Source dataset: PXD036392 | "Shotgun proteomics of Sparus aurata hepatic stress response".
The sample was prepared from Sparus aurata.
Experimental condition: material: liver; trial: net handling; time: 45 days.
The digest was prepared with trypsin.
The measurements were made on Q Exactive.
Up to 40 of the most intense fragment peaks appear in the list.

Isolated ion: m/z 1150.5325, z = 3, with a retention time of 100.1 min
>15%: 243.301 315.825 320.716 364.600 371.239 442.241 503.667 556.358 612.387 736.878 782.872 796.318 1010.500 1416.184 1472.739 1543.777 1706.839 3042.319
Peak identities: 1472.739: y13, 736.878: y13++, 556.358: y5, 1543.777: y14, 371.239: y3, 1706.839: y15
Top hit: AEGDSC[+57.0215]SLSEFTITGSTYAPQGEVYQDGKPVR
Est. probability: 60%